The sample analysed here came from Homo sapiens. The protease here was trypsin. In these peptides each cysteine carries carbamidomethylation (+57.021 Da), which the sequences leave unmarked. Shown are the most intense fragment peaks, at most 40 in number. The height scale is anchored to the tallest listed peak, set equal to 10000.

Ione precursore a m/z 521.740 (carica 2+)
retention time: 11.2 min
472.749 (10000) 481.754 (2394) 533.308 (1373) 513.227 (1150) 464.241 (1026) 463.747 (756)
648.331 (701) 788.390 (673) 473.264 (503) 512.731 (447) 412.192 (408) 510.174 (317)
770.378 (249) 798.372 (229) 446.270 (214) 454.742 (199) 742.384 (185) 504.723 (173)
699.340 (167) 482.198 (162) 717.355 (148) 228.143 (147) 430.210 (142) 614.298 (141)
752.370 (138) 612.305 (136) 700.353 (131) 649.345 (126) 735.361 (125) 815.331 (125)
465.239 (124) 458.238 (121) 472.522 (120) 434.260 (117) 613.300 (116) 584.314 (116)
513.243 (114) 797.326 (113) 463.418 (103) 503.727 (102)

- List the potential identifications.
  {"RAS[Phospho]DSLSAR": "fairly high, 90%"}

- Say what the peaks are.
  228.143 b2
412.192 b4-H3PO4
446.270 y4
472.749 parent-H3PO4^2
510.174 b4
512.731 parent-H2O^2
513.227 parent-NH3^2
533.308 y5
612.305 b6-H3PO4
648.331 y6
699.340 b7-H3PO4
717.355 y7-H3PO4
770.378 b8-H3PO4
788.390 y8-H3PO4
797.326 b7
815.331 y7

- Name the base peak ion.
  Ion: parent-H3PO4^2. m/z: 472.749. Corresponds to the whole peptide after loss of phosphoric acid.

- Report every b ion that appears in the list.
  b2, b4 and b7.

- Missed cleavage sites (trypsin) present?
  The peptide has 1, after R1.